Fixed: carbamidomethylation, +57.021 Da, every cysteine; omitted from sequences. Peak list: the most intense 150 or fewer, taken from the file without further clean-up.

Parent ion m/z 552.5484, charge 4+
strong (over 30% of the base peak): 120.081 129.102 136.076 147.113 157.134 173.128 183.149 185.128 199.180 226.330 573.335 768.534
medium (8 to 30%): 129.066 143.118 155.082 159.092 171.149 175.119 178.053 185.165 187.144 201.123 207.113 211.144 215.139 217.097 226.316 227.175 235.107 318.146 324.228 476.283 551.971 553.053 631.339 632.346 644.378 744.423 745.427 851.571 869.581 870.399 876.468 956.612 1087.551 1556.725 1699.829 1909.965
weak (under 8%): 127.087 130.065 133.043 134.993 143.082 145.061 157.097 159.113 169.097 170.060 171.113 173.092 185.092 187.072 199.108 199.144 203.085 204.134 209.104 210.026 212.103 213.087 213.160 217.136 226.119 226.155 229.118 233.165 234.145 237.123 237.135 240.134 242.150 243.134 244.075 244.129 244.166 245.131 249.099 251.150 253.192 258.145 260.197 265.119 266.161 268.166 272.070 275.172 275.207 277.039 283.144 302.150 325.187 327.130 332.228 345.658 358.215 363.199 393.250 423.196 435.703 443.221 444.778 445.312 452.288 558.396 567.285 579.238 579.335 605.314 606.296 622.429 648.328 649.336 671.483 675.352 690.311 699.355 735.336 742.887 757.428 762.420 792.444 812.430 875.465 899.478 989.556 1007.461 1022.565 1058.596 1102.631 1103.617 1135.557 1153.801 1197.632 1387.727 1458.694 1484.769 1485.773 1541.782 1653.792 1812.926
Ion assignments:
m/z 120.081: immonium F
m/z 129.102: y1-18
m/z 157.134: a2
m/z 136.076: immonium Y
m/z 147.113: y1
m/z 185.128: b2
m/z 1909.965: y15
m/z 870.399: y7
m/z 1699.829: y13
m/z 324.228: LLP internal
m/z 159.092: immonium W
m/z 1458.694: y11
m/z 234.145: y2
m/z 1007.461: y8
m/z 435.703: y7(2+)
m/z 452.288: PILQ internal
m/z 567.285: y13(3+)
m/z 1812.926: y14
m/z 363.199: y3-18
m/z 1135.557: y9
m/z 327.130: PND internal
Call: ALLPILQWHKHPNDYFSK
Posterior probability: 0.90
PTMs: none | Explained intensity: 28% | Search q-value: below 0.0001 | Protein match: [Pyruvate dehydrogenase [acetyl-transferring]]-phosphatase 1, mitochondrial (Pdp1, O88483) | Organism: Rattus norvegicus | Observed mass: 2206.164 Da | Stretches of unproven order: A1-L2, L6-Q7, W8-H9, P12-F16

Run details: Biological source: Rattus norvegicus. The sample: strain: Brown Norway; material: visual cortex; treatment: orchiectomy. enzyme=trypsin. MS used: Orbitrap Exploris 480.